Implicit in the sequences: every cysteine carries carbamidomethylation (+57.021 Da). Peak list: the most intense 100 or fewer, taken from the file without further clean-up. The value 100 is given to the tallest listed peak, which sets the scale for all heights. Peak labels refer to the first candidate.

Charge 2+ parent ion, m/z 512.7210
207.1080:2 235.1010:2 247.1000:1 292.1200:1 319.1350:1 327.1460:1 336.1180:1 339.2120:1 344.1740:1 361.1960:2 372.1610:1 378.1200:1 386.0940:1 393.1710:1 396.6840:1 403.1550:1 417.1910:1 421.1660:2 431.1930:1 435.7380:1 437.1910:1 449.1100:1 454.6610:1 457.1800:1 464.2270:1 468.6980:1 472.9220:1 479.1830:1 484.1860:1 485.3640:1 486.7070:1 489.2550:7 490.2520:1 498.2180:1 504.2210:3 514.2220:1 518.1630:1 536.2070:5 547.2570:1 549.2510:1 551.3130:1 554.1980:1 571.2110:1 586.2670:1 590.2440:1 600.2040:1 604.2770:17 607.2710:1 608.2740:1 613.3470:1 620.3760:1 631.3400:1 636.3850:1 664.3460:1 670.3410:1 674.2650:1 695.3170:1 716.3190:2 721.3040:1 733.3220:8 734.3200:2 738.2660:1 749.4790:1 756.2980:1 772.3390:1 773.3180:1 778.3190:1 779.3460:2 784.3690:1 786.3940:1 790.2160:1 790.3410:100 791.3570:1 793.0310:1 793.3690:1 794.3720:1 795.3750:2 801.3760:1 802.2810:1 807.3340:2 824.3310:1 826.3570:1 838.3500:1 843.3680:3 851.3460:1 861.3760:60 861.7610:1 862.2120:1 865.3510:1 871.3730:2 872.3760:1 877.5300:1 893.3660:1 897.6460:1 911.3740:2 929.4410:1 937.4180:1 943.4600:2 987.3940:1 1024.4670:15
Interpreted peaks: y2 +WR = 361.1960, y3 +Q = 489.2550, y4 +D = 604.2770, y5 +E = 733.3220, y6 +G = 790.3410, y7 +A = 861.3760, y7 2+ = 431.1930, b4 = 421.1660, y2-NH3 = 344.1740, y4-H2O = 586.2670, y6-H2O = 772.3390, y6-NH3 = 773.3180, y7-H2O = 843.3680, b4-H2O = 403.1550, a2 = 207.1080, a4 = 393.1710, prec-NH3 2+ = 504.2210, y5 isotope = 734.3200
Ranked matches:
* YAGEDQWR, firm
Modifications: none; Elemental formula: C45H61N13O15; Precursor mass error: -13.2 ppm; Explained intensity: 72%; Cleavages seen: 6 of 7; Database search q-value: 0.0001; Taxon: Periconia digitata; Observed mass: 1023.427 Da

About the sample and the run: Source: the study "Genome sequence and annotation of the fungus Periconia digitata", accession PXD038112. Sample organism: Periconia digitata. Mycelium ground in liquid nitrogen, sequential Tris/NaCl/urea/guanidine extraction, reduction, alkylation, trypsin digestion, C18 cleanup; nanoUHPLC timsTOF Pro PASEF DDA, Aurora C18 column, 57 min gradient. Sample details: strain: Y3 (CNCM I-4278); material: mycelium. enzyme=trypsin. For these measurements the instrument was timsTOF Pro.